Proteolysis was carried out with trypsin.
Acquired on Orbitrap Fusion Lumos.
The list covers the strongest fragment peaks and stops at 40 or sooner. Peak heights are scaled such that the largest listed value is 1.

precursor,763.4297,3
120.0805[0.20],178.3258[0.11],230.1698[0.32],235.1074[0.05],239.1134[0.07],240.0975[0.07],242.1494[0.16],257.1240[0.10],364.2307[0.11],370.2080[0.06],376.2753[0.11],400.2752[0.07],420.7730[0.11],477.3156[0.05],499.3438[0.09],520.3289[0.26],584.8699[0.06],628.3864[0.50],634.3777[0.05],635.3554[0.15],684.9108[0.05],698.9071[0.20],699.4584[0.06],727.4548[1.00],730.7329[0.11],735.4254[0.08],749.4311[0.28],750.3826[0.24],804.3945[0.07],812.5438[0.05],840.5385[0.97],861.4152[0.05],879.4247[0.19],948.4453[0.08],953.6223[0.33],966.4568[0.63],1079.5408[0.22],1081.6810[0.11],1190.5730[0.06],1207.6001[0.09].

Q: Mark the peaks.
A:
m/z 727.4548: b5
m/z 840.5385: b6
m/z 966.4568: y7
m/z 628.3864: b4
m/z 953.6223: b7
m/z 230.1698: whole tag
m/z 520.3289: y3
m/z 750.3826: y5
m/z 1079.5408: y8
m/z 879.4247: y6
m/z 242.1494: internal-IQ
m/z 635.3554: y4
m/z 1081.6810: b8
m/z 257.1240: internal-QQ
m/z 499.3438: b3
m/z 1207.6001: y9
m/z 948.4453: y7-H2O
m/z 400.2752: b2
m/z 370.2080: internal-IQQ
m/z 699.4584: a5
m/z 1190.5730: y9-NH3
m/z 861.4152: y6-H2O
m/z 812.5438: a6

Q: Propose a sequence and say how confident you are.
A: [+229.1629]-GLVEVIIQQLSEDDK[+229.1629]GS
Reliability: almost certain, 99%

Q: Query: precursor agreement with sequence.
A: Calc. m/z 763.4298, error -0.2 ppm.